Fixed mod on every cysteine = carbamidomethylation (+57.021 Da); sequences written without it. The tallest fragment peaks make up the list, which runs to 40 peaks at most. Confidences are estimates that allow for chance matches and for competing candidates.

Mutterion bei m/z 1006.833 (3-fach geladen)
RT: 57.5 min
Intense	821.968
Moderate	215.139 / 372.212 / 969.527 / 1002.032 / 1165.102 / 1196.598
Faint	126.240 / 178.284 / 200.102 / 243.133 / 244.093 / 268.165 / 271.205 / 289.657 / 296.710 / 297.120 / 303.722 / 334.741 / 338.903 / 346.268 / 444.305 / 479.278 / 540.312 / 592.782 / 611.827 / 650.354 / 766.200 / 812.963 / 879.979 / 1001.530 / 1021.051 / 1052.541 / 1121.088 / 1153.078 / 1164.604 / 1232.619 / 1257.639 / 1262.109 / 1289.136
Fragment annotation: y3 +LRR = 444.31 | y6²⁺ +PSD = 372.21 | y8²⁺ +TL = 479.28 | y14²⁺ = 821.97 | y17²⁺ +PM[Oxidation]D = 1001.53 | y20²⁺ +SDT = 1153.08 | y21²⁺ +S = 1196.60 | y23²⁺ +NA = 1289.14 | b2 +EL = 243.13 | y14-H2O²⁺ = 812.96 | y17-CH4SO²⁺ = 969.53 | a2 = 215.14 | AQ internal = 200.10 | y17²⁺ M+1 = 1002.03
Best match: ELAQNASSDTPM[Oxidation]DPVTFIQTLPSDLRR - highly likely, 90%
Modified residues: oxidation on M12; Matched intensity: 56%; Backbone bonds with an ion: 9 of 26; From protein: E3 ubiquitin-protein ligase HUWE1 (HUWE1, Q7Z6Z7); Position in protein: 3045-3071; Organism: Homo sapiens; Neutral mass: 3017.477 Da

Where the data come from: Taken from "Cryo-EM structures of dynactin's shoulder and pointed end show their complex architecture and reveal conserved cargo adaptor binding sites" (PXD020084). Species sampled: Homo sapiens. Structural study of the dynactin complex combining cryo-EM with crosslinking mass spectrometry to build models of the shoulder and pointed end. Purified dynactin was crosslinked with BS3, digested, and crosslinked peptides were enriched by strong cation exchange and size exclusion chromatography fractionation before LC-MS/MS; crosslinks support subunit assignment. Conditions of this sample: run type: fraction series; material: purified dynactin complex from brain; treatment: BS3 crosslinking; dose: 1.5 mM BS3; time: 2 hours crosslinking at 4 °C; extract: peptide size exclusion crosslink enrichment; fraction: SEC fraction 10. The proteins were cleaved with trypsin. MS instrument: Orbitrap Fusion Lumos.